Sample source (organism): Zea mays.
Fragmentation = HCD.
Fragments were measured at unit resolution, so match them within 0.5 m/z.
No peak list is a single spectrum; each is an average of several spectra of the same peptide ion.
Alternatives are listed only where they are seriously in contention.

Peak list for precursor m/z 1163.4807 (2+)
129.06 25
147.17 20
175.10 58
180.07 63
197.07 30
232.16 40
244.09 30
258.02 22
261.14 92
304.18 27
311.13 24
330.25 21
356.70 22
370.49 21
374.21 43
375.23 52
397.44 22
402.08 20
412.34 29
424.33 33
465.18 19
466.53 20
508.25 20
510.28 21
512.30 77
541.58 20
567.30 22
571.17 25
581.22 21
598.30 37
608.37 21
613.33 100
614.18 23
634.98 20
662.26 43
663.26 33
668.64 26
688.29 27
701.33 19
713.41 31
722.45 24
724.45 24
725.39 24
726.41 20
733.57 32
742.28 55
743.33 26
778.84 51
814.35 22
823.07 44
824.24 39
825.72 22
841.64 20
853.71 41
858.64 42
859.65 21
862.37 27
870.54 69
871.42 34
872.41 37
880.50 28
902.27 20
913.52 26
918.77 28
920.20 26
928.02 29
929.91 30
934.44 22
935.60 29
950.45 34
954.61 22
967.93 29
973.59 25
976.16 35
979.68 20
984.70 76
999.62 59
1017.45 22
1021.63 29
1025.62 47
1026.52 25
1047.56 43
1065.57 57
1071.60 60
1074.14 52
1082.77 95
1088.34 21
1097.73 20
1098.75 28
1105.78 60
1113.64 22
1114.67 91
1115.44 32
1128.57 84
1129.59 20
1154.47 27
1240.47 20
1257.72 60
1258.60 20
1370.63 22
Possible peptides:
* LM(+15.99)LNS(+79.97)DGELEEEQETHAER (confidence 99%)
Formula: C90H145N26O42PS
Monoisotopic mass: 2324.9468 Da
Intensity explained: 34%
Identified fragments: 175.10 y1 | 304.18 y2 | 375.23 y3 | 512.30 y4 | 613.33 y5 | 742.28 y6 | 870.54 y7 | 999.62 y8 | 1128.57 y9 | 1257.72 y10 | 1370.63 y11 | 778.84 y13²⁺ | 261.14 b2 | 374.21 b3 | 725.39 y6-NH3 | 984.70 y17-H3PO4²⁺ | 1114.67 prec-H3PO4²⁺ | 1154.47 prec-H2O²⁺ | 614.18 y5 13C | 743.33 y6 13C | 871.42 y7 13C | 1129.59 y9 13C | 1258.60 y10 13C